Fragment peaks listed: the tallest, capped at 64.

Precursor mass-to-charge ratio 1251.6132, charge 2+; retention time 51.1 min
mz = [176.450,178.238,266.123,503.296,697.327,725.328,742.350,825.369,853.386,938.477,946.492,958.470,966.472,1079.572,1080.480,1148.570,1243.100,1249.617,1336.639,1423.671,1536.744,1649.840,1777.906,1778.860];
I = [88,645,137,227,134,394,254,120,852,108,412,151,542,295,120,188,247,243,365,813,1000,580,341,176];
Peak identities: 503.296 is y4 | 946.492 is y8 | 1249.617 is y11 | 1336.639 is y12 | 1423.671 is y13 | 1536.744 is y14 | 1649.840 is y15 | 1777.906 is y16 | 725.328 is b6 | 853.386 is b7 | 966.472 is b8 | 938.477 is a8 | 1243.100 is precursor-NH3++
Rank 1: (-17.03)-QIFSEHQILSSTSDSNLESQLR
Confidence in the match: 0.90
Modified residues: cyclisation to pyroglutamate on the N-terminus | Error: +3.4 ppm | Share of listed intensity explained: 73% | Cleavages seen: 8 of 21 | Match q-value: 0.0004 | Measured neutral mass: 2501.212 Da | Residues whose order the peaks leave open: Q1-H6, T12-D14, S15-E18, S19-R22

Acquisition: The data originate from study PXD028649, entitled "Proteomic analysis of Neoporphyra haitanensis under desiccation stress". The material is from Pyropia haitanensis. Sample conditions: material: thalli; treatment: hydrated (control). Cleaved with trypsin. MS instrument: Orbitrap Fusion Lumos | fragmentation: HCD.